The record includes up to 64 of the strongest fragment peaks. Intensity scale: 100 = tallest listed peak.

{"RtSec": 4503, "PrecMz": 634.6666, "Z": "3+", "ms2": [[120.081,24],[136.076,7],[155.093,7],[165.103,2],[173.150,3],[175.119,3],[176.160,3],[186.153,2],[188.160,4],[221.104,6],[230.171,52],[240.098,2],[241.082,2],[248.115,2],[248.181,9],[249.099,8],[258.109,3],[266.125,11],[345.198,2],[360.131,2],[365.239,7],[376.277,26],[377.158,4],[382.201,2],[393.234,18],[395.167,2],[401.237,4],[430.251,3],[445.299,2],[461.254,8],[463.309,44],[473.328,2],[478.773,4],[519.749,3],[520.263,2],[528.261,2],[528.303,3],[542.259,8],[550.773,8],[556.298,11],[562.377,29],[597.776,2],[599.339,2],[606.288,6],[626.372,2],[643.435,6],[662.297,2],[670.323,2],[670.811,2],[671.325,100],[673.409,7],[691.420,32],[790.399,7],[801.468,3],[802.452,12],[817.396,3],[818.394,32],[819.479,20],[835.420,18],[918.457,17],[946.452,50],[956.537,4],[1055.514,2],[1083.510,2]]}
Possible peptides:
* [TMT6plex]-YYDFQHQEVSK[TMT6plex] [high]
Elemental formula: C82[13C]8H130N18[15N]2O25; Share of listed intensity explained: 83%; Backbone bonds with an ion: 10 of 10; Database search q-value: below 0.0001; Organism: Mus musculus; Precursor neutral mass: 1900.978 Da
Peaks accounted for: imm F at 120.08; imm Y at 136.08; tag ion at 230.17; int(QE-H2O) at 240.10; int(QE) at 258.11; int(QH) at 266.13; a1 at 365.24; y1 at 376.28; int(HQE-H2O) at 377.16; b1 at 393.23; int(HQE) at 395.17; y5-H2O(2+) at 401.24; y2-H2O at 445.30; y2 at 463.31; y6(2+) at 478.77; a2 at 528.30; b6(2+) at 542.26; b2 at 556.30; y3 at 562.38; b7-NH3(2+) at 597.78; b7(2+) at 606.29; b8-NH3(2+) at 662.30; b8(2+) at 670.81; b3 at 671.33; y4-H2O at 673.41; y4 at 691.42; a4 at 790.40; y5-H2O at 801.47; y5-NH3 at 802.45; b4 at 818.39; y5 at 819.48; a5 at 918.46; b5 at 946.45; y6 at 956.54; a6 at 1055.51; b6 at 1083.51

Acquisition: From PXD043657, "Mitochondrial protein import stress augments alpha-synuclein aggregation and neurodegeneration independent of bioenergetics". Origin (species): Mus musculus. Experimental condition: material: spinal cord, Triton X-100 insoluble fraction; extract: 0.5% Triton X-100 insoluble fraction. The peptides come from proteins digested with trypsin. Analysis was carried out on Orbitrap Fusion Lumos.